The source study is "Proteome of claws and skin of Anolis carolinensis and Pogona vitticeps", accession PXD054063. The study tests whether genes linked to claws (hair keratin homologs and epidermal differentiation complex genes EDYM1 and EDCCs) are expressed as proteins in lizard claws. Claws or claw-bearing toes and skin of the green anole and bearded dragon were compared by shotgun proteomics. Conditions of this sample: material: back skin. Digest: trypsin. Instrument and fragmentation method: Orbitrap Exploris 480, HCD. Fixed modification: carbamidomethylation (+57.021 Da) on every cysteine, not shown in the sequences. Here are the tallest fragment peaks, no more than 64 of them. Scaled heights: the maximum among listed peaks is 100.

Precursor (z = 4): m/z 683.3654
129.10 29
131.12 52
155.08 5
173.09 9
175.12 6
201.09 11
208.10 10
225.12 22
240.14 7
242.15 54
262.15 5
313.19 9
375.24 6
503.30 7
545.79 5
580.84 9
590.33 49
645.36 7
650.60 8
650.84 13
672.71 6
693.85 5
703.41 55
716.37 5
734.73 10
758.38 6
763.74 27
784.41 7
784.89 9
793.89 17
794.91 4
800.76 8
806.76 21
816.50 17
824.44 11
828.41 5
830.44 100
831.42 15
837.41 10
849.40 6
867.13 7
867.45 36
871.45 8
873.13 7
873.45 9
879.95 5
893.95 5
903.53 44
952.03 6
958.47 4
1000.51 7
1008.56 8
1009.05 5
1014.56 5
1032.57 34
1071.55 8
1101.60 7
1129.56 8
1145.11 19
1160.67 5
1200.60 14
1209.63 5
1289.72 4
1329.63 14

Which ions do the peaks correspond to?
703.41 is y6, 242.15 is b2, 590.33 is y5, 903.53 is y8, 1032.57 is y9, 763.74 is y20^3, 225.12 is b2-NH3, 806.76 is y21^3, 1145.11 is y20^2, 816.50 is y7, 201.09 is internal AE, 734.73 is y19^3, 580.84 is y10^2, 313.19 is b3, 173.09 is internal AE-CO, 1071.55 is b10, 1008.56 is y17^2, 1101.60 is y19^2, 503.30 is y4, 645.36 is y11^2, 175.12 is y1, 672.71 is y17^3, 952.03 is y16^2, 375.24 is y3, 1160.67 is y10, 1209.63 is y21^2, 828.41 is b8, 1014.56 is y9-H2O, 262.15 is y2, 1289.72 is y11

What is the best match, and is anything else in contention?
LQAESGELSRQIEEKESIISQLSR
P(correct): 99%
Competing matches: none

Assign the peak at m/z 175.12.
m/z 175.12 is due to y1, that is, the last residue (R), charge 1+.

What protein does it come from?
Myosin-3 (LOC110075072, A0ABM5FM89, Pogona vitticeps), residues 1319 to 1342.

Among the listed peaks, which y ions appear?
y1, y2, y3, y4, y5, y6, y7, y8, y9, y10, y11, y16, y17, y19, y20 and y21.